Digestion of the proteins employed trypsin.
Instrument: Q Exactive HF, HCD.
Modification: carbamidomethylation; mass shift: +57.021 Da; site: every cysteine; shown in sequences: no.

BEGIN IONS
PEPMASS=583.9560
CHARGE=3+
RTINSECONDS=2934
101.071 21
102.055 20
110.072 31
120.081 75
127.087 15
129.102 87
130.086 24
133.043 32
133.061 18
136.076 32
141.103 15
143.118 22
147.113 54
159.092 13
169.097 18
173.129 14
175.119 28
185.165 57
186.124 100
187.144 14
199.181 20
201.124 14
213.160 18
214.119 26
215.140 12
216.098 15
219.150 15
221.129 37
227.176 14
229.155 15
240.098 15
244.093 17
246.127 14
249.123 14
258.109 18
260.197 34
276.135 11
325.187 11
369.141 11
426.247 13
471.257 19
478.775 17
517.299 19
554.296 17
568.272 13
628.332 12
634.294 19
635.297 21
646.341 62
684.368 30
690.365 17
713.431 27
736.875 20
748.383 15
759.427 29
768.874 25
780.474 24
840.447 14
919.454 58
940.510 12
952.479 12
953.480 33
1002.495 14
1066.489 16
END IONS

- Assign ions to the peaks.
  147.113: y1+ +K, 260.197: y2+ +I, 517.299: y4+ +QE, 646.341: y5+ +E, 759.427: y6+ +I, 919.454: y7+ +C, 1066.489: y8+ +M[Oxidation], 768.874: y12++, 214.119: b2+ +NV, 684.368: b6+, 129.102: y1-H2O+, 130.086: y1-NH3+, 628.332: y5-H2O+, 1002.495: y8-CH4SO+, 736.875: y12-CH4SO++, 325.187: b3-NH3+, 568.272: b5-NH3+, 186.124: a2+, 471.257: int. VKDQ, 101.071: imm(Q), 102.055: imm(E), 133.043: imm(C(cam))

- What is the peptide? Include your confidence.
  1. NVKDQVM[Oxidation]CIEQEIK, very high, 99%

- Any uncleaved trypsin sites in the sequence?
  1 altogether: after K3.

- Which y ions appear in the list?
  y1, y2, y4, y5, y6, y7, y8 and y12.

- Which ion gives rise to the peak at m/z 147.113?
  The ion y1+ accounts for m/z 147.113: the last residue (K), charge 1+.